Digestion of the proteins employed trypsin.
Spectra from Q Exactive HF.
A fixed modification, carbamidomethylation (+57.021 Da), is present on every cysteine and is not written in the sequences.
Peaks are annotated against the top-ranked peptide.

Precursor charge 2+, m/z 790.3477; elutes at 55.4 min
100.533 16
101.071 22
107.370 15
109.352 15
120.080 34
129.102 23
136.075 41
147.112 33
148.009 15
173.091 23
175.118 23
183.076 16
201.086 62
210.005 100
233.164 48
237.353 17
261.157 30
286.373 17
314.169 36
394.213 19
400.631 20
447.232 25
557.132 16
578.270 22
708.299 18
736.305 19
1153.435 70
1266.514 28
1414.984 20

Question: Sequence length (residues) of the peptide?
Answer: 13 residues in total.

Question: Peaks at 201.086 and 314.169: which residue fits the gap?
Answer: Between the peaks lies a gap of 113.083, matching leucine or isoleucine (L/I), for which the residue mass is 113.084.

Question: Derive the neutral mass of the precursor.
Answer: With 1.00728 as the proton mass, (m/z − 1.00728) × 2 = 1578.681 Da.

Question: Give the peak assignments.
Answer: 147.11 y1 +K; 261.16 y2 +N; 447.23 y3 +W; 578.27 y4 +M; 1153.44 y9; 1266.51 y10 +L; 201.09 b2 +EA; 314.17 b3 +L; 129.10 y1-H2O; 183.08 b2-H2O; 173.09 a2

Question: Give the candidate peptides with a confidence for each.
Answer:
#1 EALLDDTDEMWNK | 0.99

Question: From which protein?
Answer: Syntaxin-binding protein 1-like isoform X1 (LOC116303454, A0A6P8IPR0, Actinia tenebrosa), residues 273 to 285.

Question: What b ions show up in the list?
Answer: b2 and b3.

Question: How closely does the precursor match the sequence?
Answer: The error is -4.0 ppm relative to the theoretical m/z of 790.3509.